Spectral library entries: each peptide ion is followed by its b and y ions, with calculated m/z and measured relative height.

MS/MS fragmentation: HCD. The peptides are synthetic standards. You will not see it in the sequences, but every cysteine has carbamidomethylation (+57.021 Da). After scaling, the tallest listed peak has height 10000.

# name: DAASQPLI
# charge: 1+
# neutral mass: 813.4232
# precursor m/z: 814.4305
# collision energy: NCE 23
M/Z          intensity    label
======================================
187.071      434          b2
245.186      330          y2
258.108      1998         b3
342.239      10000        y3
345.140      1139         b4
470.297      811          y4
473.199      4402         b5
557.329      550          y5
570.252      461          b6
628.366      312          y6
683.336      1188         b7
END

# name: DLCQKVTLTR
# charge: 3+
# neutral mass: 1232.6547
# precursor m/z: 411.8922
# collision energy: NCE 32
M/Z          intensity    label
======================================
175.119      6597         y1
195.129      202          y3^2
229.118      1471         b2
276.167      6030         y2
359.235      414          y6^2
389.149      496          b3
389.251      7202         y3
490.298      10000        y4
503.279      4216         y8^2
559.821      450          y9^2
589.367      6401         y5
717.462      4097         y6
845.520      518          y7
END

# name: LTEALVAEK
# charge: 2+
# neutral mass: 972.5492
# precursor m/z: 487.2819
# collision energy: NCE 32
M/Z          intensity    label
======================================
147.113      1238         y1
215.139      4001         b2
276.155      1442         y2
280.176      112          y5^2
344.182      841          b3
347.193      5952         y3
415.219      1276         b4
430.740      290          y8^2
446.261      3484         y4
528.303      100          b5
559.345      2817         y5
630.382      5737         y6
759.425      10000        y7
860.472      6846         y8
END

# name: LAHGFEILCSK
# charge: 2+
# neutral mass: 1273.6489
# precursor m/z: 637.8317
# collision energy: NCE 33
M/Z          intensity    label
======================================
147.113      953          y1
185.128      250          b2
234.145      1713         y2
322.187      2549         b3
379.209      555          b4
384.706      51           b7^2
394.175      2617         y3
441.248      62           b8^2
507.260      1383         y4
526.277      414          b5
545.771      10000        y9^2
581.290      1307         y10^2
620.344      961          y5
655.320      994          b6
749.386      776          y6
768.404      1042         b7
881.488      558          b8
896.455      1144         y7
953.476      4243         y8
1041.519     162          b9
1090.535     451          y9
1128.551     53           b10
1161.572     91           y10
END

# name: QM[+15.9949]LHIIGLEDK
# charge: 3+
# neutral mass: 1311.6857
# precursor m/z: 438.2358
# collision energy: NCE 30
M/Z          intensity    label
======================================
147.113      2379         y1
252.637      183          y4^2
262.140      4736         y2
263.626      194          b4^2
276.101      126          b2
391.182      1984         y3
405.221      126          b7^2
462.761      1887         y8^2
504.266      1158         y4
519.303      1031         y9^2
526.244      1804         b4
561.288      10000        y5
592.821      427          y10^2
639.328      676          b5
674.372      4514         y6
787.456      1609         y7
924.515      201          y8
END

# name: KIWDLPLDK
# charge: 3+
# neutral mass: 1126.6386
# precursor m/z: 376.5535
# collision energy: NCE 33
M/Z          intensity    label
======================================
147.113      6289         y1
236.642      4232         y4^2
242.186      1796         b2
262.140      10000        y2
375.224      6174         y3
428.266      1045         b3
472.277      7157         y4
543.293      6634         b4
656.377      578          b5
END